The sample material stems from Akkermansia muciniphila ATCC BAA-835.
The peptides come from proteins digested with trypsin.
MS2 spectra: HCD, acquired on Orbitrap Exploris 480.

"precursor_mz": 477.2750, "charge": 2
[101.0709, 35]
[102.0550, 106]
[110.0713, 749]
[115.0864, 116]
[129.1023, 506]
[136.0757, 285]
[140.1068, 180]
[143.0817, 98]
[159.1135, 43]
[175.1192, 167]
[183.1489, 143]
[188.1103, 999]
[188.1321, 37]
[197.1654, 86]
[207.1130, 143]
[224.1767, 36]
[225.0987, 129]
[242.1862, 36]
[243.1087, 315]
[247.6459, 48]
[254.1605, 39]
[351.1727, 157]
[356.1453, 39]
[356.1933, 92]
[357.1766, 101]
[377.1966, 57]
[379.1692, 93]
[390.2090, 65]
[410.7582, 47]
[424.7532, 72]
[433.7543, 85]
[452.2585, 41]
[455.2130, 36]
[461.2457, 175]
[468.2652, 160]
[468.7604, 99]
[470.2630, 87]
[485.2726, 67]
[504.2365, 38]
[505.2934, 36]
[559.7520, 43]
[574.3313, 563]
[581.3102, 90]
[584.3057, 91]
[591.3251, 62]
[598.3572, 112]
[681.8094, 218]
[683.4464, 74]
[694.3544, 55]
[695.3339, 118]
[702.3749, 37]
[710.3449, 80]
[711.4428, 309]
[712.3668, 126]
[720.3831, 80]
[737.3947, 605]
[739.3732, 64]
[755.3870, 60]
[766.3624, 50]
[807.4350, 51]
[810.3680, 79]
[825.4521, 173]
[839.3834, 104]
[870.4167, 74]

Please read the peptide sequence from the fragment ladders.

Precursor m/z 477.2750 at 2+ works out to 952.535 Da neutral mass.

Series: y; read from: C-terminus; start: water plus a proton (19.018):
y2 243.1087: +224.0909 = perhaps H + S (order unknown)
y3 356.1933: +113.0846 = L/I
y5 584.3057: +228.1124 = perhaps D + L/I, or E + V, or M + P (order unknown)
y6 712.3668: +128.0611 = Q
y7 825.4521: +113.0853 = L/I
Mass difference, last y ion to MH+: 128.09 = K

The b ladder begins at 1.007 (a proton) and is read from the N-terminus:
b2 242.1862: +241.1789 = perhaps K + L/I (order unknown)
b4 485.2726: +243.0864 = perhaps D + Q, or E + N, or G + W (order unknown)
b5 598.3572: +113.0846 = L/I
b6 711.4428: +113.0856 = L/I
Last b ion to MH+ minus water: 224.09 = perhaps H + S (order unknown)

Given the precursor mass, the b ion at 485.2726 and the y ion at 584.3057 break bonds that are 115.03 apart: D

Combined: KLQDLL[gap 224.0909]. These steps give only the mass of each gap. Any L could be I.

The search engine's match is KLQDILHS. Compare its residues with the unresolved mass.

The gap of 224.0909 is HS, calculated 224.091.
Its calculated mass is 952.534 Da, and the precursor gives 952.535.

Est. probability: 0.99
Interpreted peaks:
mz,ion
110.0713,imm(H)
243.1087,y2
711.4428,b6
825.4521,y7
468.2652,parent-H2O²⁺
225.0987,y2-H2O
712.3668,y6
695.3339,y6-NH3
598.3572,b5
357.1766,internal LQD
468.7604,parent-NH3²⁺
356.1933,y3
584.3057,y5
470.2630,internal LQDI
683.4464,a6
424.7532,b7²⁺
485.2726,b4
694.3544,y6-H2O
807.4350,y7-H2O
224.1767,b2-H2O
242.1862,b2
101.0709,imm(Q)